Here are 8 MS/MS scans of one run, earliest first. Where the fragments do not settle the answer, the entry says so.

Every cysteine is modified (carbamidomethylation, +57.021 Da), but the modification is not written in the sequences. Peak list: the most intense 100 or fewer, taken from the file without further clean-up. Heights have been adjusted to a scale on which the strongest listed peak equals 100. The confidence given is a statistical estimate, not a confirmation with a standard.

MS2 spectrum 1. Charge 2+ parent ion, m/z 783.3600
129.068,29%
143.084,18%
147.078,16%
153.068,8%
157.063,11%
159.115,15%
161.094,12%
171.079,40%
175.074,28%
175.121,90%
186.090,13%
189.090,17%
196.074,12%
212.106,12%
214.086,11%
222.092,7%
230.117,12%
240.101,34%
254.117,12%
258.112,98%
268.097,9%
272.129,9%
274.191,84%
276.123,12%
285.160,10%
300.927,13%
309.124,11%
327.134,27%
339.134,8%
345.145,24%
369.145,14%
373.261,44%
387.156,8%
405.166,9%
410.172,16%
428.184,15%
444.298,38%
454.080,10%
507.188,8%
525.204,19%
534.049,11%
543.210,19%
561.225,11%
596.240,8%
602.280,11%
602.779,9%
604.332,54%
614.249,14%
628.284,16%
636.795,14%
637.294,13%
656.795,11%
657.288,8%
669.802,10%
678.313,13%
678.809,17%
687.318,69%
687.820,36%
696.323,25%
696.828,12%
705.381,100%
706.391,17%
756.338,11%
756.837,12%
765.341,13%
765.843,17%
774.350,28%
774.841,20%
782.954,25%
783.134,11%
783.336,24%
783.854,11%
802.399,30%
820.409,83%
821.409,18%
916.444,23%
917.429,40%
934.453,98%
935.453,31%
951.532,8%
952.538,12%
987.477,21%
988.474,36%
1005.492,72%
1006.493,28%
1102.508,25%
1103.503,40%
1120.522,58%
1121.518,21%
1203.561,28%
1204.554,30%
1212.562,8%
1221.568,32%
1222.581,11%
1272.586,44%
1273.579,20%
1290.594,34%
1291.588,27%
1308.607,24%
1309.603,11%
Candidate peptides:
1. SSTS[Dehydrated]TDANDTCAVVR (confidence 0.45)
2. SST[Dehydrated]STDANDTCAVVR (confidence 0.30)
3. SSTST[Dehydrated]DANDTCAVVR (confidence 0.15)
Measured neutral mass: 1564.705 Da
Assigned peaks under the best match: internal TS[Dehydrated]-CO = 143.084 | a2 = 147.078 | internal TS[Dehydrated]-H2O = 153.068 | b2-H2O = 157.063 | internal ST-CO = 161.094 | internal TS[Dehydrated] = 171.079 | b2 = 175.074 | y1 = 175.121 | internal AN = 186.090 | internal ST = 189.090 | internal TS[Dehydrated]T-H2O = 254.117 | b3-H2O = 258.112 | internal TS[Dehydrated]T = 272.129 | y2 = 274.191 | b3 = 276.123 | b4-H2O = 327.134 | b4 = 345.145 | y3 = 373.261 | internal TS[Dehydrated]TD = 387.156 | b5-H2O = 428.184 | y4 = 444.298 | b6-H2O = 543.210 | b6 = 561.225 | y11-H2O++ = 602.280 | y11-H2O++ 13C = 602.779 | y5 = 604.332 | b7-H2O = 614.249 | y12-H2O++ = 636.795 | y12-H2O++ 13C = 637.294 | y13-H2O++ = 687.318 | y13-H2O++ 13C = 687.820 | y13++ = 696.323 | y13++ 13C = 696.828 | y6 = 705.381 | y6 13C = 706.391 | precursor-H2O++ = 774.350 | precursor-NH3++ = 774.841 | y7-H2O = 802.399 | y7 = 820.409 | y7 13C = 821.409 | y8-H2O = 916.444 | y8-NH3 = 917.429 | y8 = 934.453 | y8 13C = 935.453 | y9-H2O = 987.477 | y9-NH3 = 988.474 | y9 = 1005.492 | y9 13C = 1006.493 | y10-H2O = 1102.508 | y10-NH3 = 1103.503 | y10 = 1120.522 | y10 13C = 1121.518 | y11-H2O = 1203.561 | y11-H2O 13C = 1204.554 | y11 = 1221.568 | y11 13C = 1222.581 | y12-H2O = 1272.586 | y12-H2O 13C = 1273.579 | y12 = 1290.594 | y12 13C = 1291.588

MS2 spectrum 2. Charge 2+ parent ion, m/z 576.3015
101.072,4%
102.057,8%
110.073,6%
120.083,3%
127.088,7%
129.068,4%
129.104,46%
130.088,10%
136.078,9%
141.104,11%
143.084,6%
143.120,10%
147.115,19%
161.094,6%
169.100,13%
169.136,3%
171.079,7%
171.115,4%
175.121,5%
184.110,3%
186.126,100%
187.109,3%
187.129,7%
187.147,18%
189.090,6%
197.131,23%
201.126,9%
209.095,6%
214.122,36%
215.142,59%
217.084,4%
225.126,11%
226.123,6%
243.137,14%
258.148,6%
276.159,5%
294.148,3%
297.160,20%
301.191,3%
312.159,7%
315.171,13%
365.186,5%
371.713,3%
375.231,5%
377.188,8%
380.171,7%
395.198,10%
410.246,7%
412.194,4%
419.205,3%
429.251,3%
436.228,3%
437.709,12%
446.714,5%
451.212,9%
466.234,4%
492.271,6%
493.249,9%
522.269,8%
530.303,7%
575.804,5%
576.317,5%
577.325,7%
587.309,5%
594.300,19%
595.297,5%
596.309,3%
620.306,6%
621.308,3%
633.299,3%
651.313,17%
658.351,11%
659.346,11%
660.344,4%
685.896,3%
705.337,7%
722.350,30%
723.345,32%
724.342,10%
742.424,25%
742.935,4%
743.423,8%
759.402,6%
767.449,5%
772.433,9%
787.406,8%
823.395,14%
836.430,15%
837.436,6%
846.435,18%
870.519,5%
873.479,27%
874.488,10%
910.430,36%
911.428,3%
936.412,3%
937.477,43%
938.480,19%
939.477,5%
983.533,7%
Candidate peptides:
1. NVTIETGAM[Oxidation]AK as its M+1 isotope (confidence 0.99)
Theoretical neutral mass: 1149.5700 Da; Bond coverage: 7 of 10; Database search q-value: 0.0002; Measured neutral mass: 1150.588 Da (M+1 peak)
Assigned peaks: E immonium = 102.057 | y1-H2O = 129.104 | y1-NH3 = 130.088 | y1 = 147.115 | a2 = 186.126 | a2 13C = 187.129 | y2-NH3 = 201.126 | b2 = 214.122 | b3-H2O = 297.160 | y3-CH4SO = 301.191 | b3 = 315.171 | b4-H2O = 410.246 | y4-NH3 = 419.205 | y5-CH4SO = 429.251 | y4 = 436.228 | y5 = 493.249 | y6-CH4SO = 530.303 | precursor++ = 575.804 | y6 = 594.300 | b6 = 658.351 | y7-CH4SO = 659.346 | y7-CH4SO 13C = 660.344 | y7-H2O = 705.337 | y7 = 723.345 | y7 13C = 724.342 | y8-CH4SO = 772.433 | y8 = 836.430 | y8 13C = 837.436 | y9-CH4SO = 873.479 | y9-CH4SO 13C = 874.488 | y9 = 937.477 | y9 13C = 938.480 | y9 13C2 = 939.477

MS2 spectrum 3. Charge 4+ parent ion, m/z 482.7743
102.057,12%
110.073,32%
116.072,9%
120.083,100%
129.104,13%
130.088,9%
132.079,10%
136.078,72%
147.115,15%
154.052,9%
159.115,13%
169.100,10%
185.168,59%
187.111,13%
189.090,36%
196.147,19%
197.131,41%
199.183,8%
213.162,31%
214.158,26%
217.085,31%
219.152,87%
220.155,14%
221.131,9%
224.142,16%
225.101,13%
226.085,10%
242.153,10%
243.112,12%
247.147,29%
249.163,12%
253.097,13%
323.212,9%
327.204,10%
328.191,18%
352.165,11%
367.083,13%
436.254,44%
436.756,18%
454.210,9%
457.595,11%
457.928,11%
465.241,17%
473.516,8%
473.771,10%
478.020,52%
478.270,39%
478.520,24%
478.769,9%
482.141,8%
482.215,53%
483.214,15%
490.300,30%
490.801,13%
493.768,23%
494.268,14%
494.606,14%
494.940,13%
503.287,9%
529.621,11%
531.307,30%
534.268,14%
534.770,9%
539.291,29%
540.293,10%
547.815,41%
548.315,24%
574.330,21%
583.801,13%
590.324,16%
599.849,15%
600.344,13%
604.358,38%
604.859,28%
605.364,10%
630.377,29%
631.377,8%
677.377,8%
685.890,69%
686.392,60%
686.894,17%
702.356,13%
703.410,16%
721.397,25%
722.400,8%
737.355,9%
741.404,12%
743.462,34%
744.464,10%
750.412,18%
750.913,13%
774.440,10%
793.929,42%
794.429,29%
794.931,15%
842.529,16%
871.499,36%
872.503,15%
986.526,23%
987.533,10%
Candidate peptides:
1. QLVSEYLDHVIVNNRK as its M+1 isotope (confidence 0.99)
Theoretical neutral mass: 1926.0323 Da; Bond coverage: 12 of 15; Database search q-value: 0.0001; Measured neutral mass: 1927.068 Da (M+1 peak)
Assigned peaks: E immonium = 102.057 | H immonium = 110.073 | y1-H2O = 129.104 | y1-NH3 = 130.088 | Y immonium = 136.078 | y1 = 147.115 | internal VS-CO = 159.115 | internal VS-H2O = 169.100 | internal LV-CO = 185.168 | internal VS = 187.111 | internal SE-CO = 189.090 | internal LV = 213.162 | a2 = 214.158 | internal SE = 217.085 | b2-H2O = 224.142 | internal DH-CO = 225.101 | b2 = 242.153 | internal DH = 253.097 | b3-H2O = 323.212 | y8+++ = 327.204 | internal DHV = 352.165 | y11+++ = 457.595 | y11+++ 13C = 457.928 | precursor-H2O++++ = 478.020 | precursor-NH3++++ = 478.270 | precursor-NH3++++ 13C = 478.520 | precursor-NH3++++ 13C2 = 478.769 | y8++ = 490.300 | y8++ 13C = 490.801 | y13+++ = 529.621 | y4 = 531.307 | b9-H2O++ = 534.268 | b9-H2O++ 13C = 534.770 | b5-H2O = 539.291 | b5-H2O 13C = 540.293 | y9++ = 547.815 | y9++ 13C = 548.315 | b10-H2O++ = 583.801 | y10++ = 604.358 | y10++ 13C = 604.859 | y10++ 13C2 = 605.364 | y5 = 630.377 | y5 13C = 631.377 | y11-NH3++ = 677.377 | y11++ = 685.890 | y11++ 13C = 686.392 | y11++ 13C2 = 686.894 | b6-H2O = 702.356 | y12-H2O++ = 741.404 | y6 = 743.462 | y6 13C = 744.464 | y12++ = 750.412 | y12++ 13C = 750.913 | y13++ = 793.929 | y13++ 13C = 794.429 | y13++ 13C2 = 794.931 | y7 = 842.529

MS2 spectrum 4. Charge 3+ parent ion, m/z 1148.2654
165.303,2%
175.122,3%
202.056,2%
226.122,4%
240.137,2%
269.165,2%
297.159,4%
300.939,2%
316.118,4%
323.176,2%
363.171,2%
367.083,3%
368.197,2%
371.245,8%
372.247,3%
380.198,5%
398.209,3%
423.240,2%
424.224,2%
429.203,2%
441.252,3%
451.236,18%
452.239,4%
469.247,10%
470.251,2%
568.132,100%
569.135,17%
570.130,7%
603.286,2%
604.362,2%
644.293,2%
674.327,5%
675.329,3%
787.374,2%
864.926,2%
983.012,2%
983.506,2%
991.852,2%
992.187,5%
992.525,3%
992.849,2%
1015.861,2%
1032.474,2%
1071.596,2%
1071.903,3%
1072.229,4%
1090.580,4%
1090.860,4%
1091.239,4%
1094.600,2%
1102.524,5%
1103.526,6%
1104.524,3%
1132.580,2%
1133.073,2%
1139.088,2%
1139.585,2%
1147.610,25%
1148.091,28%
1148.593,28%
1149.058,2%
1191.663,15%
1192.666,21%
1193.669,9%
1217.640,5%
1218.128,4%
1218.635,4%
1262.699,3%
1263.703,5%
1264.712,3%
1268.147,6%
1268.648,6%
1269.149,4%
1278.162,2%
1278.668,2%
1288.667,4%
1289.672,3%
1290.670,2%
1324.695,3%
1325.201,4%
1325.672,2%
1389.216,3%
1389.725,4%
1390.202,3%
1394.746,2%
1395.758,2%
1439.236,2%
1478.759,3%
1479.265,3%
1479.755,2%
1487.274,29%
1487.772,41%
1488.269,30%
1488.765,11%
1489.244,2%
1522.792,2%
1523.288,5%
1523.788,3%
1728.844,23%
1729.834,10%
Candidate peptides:
1. TAGPAAPVEITGLNNAPQAGDRFVVFEDEKTAR as its M+1 isotope (confidence 0.90)
Theoretical neutral mass: 3440.7324 Da; Bond coverage: 8 of 32; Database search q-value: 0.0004; Measured neutral mass: 3441.774 Da (M+1 peak)
Assigned peaks: y1 = 175.122 | internal AGP = 226.122 | internal PAA = 240.137 | internal APQ = 297.159 | internal APQA = 368.197 | b5-H2O = 380.198 | b5 = 398.209 | a6 = 441.252 | b6-H2O = 451.236 | b6-H2O 13C = 452.239 | b6 = 469.247 | b6 13C = 470.251 | y17++ = 983.012 | y17++ 13C = 983.506 | y20++ = 1132.580 | y20++ 13C = 1133.073 | y23++ = 1268.147 | y23++ 13C = 1268.648 | y23++ 13C2 = 1269.149 | y24++ = 1324.695 | y24++ 13C = 1325.201 | y25++ = 1389.216 | y25++ 13C = 1389.725 | y27-NH3++ = 1478.759 | y27-NH3++ 13C = 1479.265 | y27-NH3++ 13C2 = 1479.755 | y27++ = 1487.274 | y27++ 13C = 1487.772 | y27++ 13C2 = 1488.269 | y27++ 13C3 = 1488.765 | y28++ = 1522.792 | y28++ 13C = 1523.288 | y28++ 13C2 = 1523.788

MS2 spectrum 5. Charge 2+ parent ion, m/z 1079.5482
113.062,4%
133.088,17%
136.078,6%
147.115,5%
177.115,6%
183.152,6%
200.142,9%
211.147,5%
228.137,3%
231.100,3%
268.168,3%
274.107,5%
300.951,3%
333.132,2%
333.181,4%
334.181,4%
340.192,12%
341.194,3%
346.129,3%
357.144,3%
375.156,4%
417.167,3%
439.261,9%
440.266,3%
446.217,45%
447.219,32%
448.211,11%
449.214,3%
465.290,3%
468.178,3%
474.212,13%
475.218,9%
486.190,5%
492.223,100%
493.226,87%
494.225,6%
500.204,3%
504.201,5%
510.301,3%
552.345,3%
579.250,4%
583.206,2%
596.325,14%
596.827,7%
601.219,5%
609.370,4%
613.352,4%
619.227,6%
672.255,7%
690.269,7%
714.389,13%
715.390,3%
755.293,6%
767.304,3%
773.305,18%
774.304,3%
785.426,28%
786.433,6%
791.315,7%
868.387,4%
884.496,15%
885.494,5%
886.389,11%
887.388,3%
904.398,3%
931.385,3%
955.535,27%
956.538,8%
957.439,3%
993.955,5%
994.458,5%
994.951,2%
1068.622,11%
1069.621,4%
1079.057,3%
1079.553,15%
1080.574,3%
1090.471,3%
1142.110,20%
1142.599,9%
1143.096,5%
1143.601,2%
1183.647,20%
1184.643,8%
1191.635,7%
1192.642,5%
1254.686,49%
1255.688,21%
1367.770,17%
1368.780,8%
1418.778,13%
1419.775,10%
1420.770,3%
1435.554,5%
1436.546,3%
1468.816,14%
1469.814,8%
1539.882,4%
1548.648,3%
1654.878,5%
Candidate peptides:
1. SGETEDATIADIAVATN[Ammonia-loss]AGQIK (confidence 0.50)
2. SGETEDATIADIAVATNAGQ[Ammonia-loss]IK (confidence 0.20)
Measured neutral mass: 2157.082 Da
Assigned peaks under the best match: y1 = 147.115 | internal ET = 231.100 | b3 = 274.107 | internal TED = 346.129 | b4-H2O = 357.144 | b4 = 375.156 | internal GETE = 417.167 | b5-H2O = 486.190 | b5 = 504.201 | b6-H2O = 601.219 | b6 = 619.227 | b7-H2O = 672.255 | b7 = 690.269 | y7 = 714.389 | y7 13C = 715.390 | b8-H2O = 773.305 | b8-H2O 13C = 774.304 | y8 = 785.426 | y8 13C = 786.433 | b8 = 791.315 | y9 = 884.496 | y9 13C = 885.494 | b9-H2O = 886.389 | b9-H2O 13C = 887.388 | b9 = 904.398 | y10 = 955.535 | y10 13C = 956.538 | b10-H2O = 957.439 | y11 = 1068.622 | y11 13C = 1069.621 | b11 = 1090.471 | y12 = 1183.647 | y12 13C = 1184.643 | y13 = 1254.686 | y13 13C = 1255.688 | y14 = 1367.770 | y14 13C = 1368.780 | y15 = 1468.816 | y15 13C = 1469.814 | y17 = 1654.878

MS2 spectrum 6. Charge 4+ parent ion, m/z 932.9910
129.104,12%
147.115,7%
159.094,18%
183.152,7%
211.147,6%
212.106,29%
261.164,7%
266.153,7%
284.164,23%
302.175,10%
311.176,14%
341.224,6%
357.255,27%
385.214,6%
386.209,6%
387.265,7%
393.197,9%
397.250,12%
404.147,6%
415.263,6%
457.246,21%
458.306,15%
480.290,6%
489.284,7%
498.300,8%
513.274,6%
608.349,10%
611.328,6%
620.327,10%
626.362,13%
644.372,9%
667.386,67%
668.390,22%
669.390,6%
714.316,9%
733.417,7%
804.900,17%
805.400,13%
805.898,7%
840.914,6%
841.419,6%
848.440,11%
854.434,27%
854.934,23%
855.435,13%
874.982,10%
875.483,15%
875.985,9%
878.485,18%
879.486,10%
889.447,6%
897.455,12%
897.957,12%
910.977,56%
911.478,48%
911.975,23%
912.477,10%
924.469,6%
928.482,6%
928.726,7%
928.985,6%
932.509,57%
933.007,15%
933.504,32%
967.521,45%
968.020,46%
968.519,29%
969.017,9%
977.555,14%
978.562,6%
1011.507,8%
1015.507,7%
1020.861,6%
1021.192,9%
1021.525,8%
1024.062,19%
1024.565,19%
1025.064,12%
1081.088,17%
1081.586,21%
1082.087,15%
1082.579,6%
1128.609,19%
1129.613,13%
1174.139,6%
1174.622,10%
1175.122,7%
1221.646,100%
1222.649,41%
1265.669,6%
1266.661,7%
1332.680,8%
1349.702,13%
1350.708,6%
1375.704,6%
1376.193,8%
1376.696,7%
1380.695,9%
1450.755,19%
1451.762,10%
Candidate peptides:
1. KQEAPLPNVSSNDWNLILVNNDHPMEAIETPLK as its M+2 isotope (confidence 0.99)
Theoretical neutral mass: 3725.8723 Da; Bond coverage: 17 of 32; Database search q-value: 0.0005; Measured neutral mass: 3727.935 Da (M+2 peak)
Assigned peaks: y1-H2O = 129.104 | y1 = 147.115 | W immonium = 159.094 | internal PL-CO = 183.152 | internal PL = 211.147 | internal PN = 212.106 | internal PNV = 311.176 | internal NLI = 341.224 | y3 = 357.255 | b3 = 386.209 | internal SSND = 404.147 | b4 = 457.246 | y4 = 458.306 | b9++ = 489.284 | internal PLPNVS = 608.349 | b6 = 667.386 | b6 13C = 668.390 | b6 13C2 = 669.390 | y14++ = 804.900 | y14++ 13C = 805.400 | y14++ 13C2 = 805.898 | b15++ = 840.914 | b15++ 13C = 841.419 | y15++ = 854.434 | y15++ 13C = 854.934 | y15++ 13C2 = 855.435 | b8 = 878.485 | b8 13C = 879.486 | b16++ = 897.455 | b16++ 13C = 897.957 | y16++ = 910.977 | y16++ 13C = 911.478 | y16++ 13C2 = 911.975 | y16++ 13C3 = 912.477 | y17++ = 967.521 | y17++ 13C = 968.020 | y17++ 13C2 = 968.519 | y17++ 13C3 = 969.017 | b9 = 977.555 | b9 13C = 978.562 | y27+++ = 1020.861 | y27+++ 13C = 1021.192 | y27+++ 13C2 = 1021.525 | y18++ = 1024.062 | y18++ 13C = 1024.565 | y18++ 13C2 = 1025.064 | y19++ = 1081.088 | y19++ 13C = 1081.586 | y19++ 13C2 = 1082.087 | y19++ 13C3 = 1082.579 | y10 = 1128.609 | y10 13C = 1129.613 | b12 = 1265.669 | y24++ = 1375.704 | b13 = 1380.695

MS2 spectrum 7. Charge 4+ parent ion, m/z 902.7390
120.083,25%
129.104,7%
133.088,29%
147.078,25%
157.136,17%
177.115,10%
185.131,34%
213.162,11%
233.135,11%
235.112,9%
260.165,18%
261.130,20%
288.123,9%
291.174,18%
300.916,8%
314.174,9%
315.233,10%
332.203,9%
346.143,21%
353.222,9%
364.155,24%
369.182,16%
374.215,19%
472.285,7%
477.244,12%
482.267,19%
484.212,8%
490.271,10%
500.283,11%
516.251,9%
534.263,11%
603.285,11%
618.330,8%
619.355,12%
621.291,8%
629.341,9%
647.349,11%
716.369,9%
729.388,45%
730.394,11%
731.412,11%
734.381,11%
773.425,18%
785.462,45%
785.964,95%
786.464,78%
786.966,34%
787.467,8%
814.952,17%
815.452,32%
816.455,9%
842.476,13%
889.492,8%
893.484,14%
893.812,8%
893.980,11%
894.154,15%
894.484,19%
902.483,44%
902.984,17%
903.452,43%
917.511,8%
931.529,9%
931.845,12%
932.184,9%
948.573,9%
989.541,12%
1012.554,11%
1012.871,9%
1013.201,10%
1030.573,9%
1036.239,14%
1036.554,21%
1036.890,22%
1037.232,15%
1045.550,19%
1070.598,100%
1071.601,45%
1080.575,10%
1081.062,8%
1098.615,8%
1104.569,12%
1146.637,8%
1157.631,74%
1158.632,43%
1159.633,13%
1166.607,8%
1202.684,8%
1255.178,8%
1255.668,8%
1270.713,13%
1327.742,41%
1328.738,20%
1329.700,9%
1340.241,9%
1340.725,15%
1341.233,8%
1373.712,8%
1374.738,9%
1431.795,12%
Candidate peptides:
1. IAESVANELGIDEVHSSLLPEQKLDLIDELSTK as its M+2 isotope (confidence 0.80)
2. IAESVAN[Deamidated]ELGIDEVHSSLLPEQKLDLIDELSTK as its M+1 isotope (confidence 0.05)
Measured neutral mass: 3606.927 Da (M+2 peak)
Assigned peaks under the best match: y1-H2O = 129.104 | a2 = 157.136 | b2 = 185.131 | b3 = 314.174 | a5 = 472.285 | b5-H2O = 482.267 | b5 = 500.283 | y14++ = 814.952 | y14++ 13C = 815.452 | y25+++ = 931.529 | b19++ = 989.541 | y27+++ = 1012.554 | y28+++ = 1036.239 | b11-NH3 = 1080.575 | y10 = 1146.637 | b22++ = 1166.607 | y22++ = 1255.178 | y24++ = 1340.241

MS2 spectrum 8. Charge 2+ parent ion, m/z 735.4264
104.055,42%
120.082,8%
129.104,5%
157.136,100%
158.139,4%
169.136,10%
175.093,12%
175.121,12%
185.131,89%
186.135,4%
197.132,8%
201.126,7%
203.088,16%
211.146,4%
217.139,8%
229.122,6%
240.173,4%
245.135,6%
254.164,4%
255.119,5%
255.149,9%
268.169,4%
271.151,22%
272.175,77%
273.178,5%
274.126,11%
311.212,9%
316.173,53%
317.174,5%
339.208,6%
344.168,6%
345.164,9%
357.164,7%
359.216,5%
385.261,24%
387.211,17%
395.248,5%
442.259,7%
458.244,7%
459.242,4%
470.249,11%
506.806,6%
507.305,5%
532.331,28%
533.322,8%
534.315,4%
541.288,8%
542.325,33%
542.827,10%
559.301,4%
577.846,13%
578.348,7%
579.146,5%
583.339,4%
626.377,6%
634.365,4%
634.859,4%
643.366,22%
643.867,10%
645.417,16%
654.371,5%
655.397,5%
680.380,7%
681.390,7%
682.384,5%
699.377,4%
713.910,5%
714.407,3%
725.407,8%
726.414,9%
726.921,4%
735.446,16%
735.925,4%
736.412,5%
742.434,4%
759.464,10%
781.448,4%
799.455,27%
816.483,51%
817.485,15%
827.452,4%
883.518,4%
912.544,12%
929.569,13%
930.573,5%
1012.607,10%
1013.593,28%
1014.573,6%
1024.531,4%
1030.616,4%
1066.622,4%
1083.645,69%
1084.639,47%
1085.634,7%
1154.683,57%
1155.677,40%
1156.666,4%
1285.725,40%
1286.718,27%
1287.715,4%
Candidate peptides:
1. AIMAAT[Dehydrated]LGNLFIPR (confidence 0.90)
Theoretical neutral mass: 1468.8224 Da; Bond coverage: 12 of 13; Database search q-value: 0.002; Measured neutral mass: 1468.838 Da
Assigned peaks: M immonium = 104.055 | F immonium = 120.082 | a2 = 157.136 | a2 13C = 158.139 | internal T[Dehydrated]L-CO = 169.136 | internal MA-CO = 175.093 | y1 = 175.121 | b2 = 185.131 | b2 13C = 186.135 | internal T[Dehydrated]L = 197.132 | internal MA = 203.088 | internal IP = 211.146 | internal IM-CO = 217.139 | internal IM = 245.135 | y2-H2O = 254.164 | y2-NH3 = 255.149 | internal AT[Dehydrated]L = 268.169 | y2 = 272.175 | y2 13C = 273.178 | internal MAA = 274.126 | b3 = 316.173 | b3 13C = 317.174 | internal AAT[Dehydrated]L = 339.208 | internal MAAT[Dehydrated] = 357.164 | a4 = 359.216 | y3 = 385.261 | b4 = 387.211 | y9++ = 506.806 | y9++ 13C = 507.305 | y4 = 532.331 | y10-H2O++ = 533.322 | b6 = 541.288 | y10++ = 542.325 | y10++ 13C = 542.827 | y11++ = 577.846 | y11++ 13C = 578.348 | a7 = 626.377 | y12-H2O++ = 634.365 | y12-NH3++ = 634.859 | y12++ = 643.366 | y12++ 13C = 643.867 | y5 = 645.417 | b7 = 654.371 | y6-NH3 = 742.434 | y6 = 759.464 | y7-NH3 = 799.455 | y7 = 816.483 | y7 13C = 817.485 | y8-NH3 = 912.544 | y8 = 929.569 | y8 13C = 930.573 | y9 = 1012.607 | y10-NH3 = 1066.622 | y10 = 1083.645 | y10 13C = 1084.639 | y10 13C2 = 1085.634 | y11 = 1154.683 | y11 13C = 1155.677 | y12 = 1285.725 | y12 13C = 1286.718 | y12 13C2 = 1287.715

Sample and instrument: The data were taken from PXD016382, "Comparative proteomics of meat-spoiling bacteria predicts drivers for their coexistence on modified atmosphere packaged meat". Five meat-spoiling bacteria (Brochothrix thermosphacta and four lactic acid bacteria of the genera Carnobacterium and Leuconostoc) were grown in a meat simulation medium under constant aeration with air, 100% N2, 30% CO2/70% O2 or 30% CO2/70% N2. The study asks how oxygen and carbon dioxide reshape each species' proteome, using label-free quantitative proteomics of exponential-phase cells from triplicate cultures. Proteolysis: trypsin. Mass spectrometer: Q Exactive HF-X. Fragmentation method: HCD.